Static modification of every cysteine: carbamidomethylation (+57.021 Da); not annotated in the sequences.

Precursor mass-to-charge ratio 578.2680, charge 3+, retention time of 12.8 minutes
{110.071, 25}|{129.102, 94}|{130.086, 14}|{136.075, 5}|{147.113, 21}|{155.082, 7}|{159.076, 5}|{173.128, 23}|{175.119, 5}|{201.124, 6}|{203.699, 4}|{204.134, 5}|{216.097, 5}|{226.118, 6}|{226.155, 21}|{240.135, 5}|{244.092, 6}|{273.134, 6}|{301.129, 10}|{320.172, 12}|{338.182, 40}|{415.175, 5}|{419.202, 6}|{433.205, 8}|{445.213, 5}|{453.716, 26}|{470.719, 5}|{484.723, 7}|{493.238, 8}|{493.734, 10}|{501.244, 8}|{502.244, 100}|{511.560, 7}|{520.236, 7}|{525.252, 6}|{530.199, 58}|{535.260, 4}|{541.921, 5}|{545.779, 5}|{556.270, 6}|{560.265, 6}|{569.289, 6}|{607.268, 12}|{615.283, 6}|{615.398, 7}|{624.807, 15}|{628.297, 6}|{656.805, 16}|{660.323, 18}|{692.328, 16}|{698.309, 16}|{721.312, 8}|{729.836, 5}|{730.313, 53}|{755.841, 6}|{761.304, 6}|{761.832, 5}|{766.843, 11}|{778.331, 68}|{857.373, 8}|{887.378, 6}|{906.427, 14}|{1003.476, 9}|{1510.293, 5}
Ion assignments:
imm H	110.071
y1-H2O	129.102
y1-NH3	130.086
imm Y	136.075
y1	147.113
a2	173.128
b2	201.124
int(PK)	226.155
int(HY-CO)	273.134
int(HY)	301.129
b3-H2O	320.172
b3	338.182
int(HYN)	415.175
y4	433.205
y9^2	453.716
y10-H2O^2	493.238
y10-NH3^2	493.734
b4	501.244
y10^2	502.244
y14^3	511.560
y5	520.236
int(HYND)	530.199
y6	607.268
b5	615.283
y13^2	698.309
y7	721.312
b6	730.313
y8-NH3	761.304
y14^2	766.843
y8	778.331
y9	906.427
y10	1003.476
Best match: SLHYNDPKGNSSGNDK (confident)
PTMs: none; Chemical formula: C71H109N23O28; Precursor mass error: +0.5 ppm; Explained intensity: 76%; Neutral mass: 1731.782 Da

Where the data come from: Ion dissociation was performed by HCD. Material: synthetic peptides.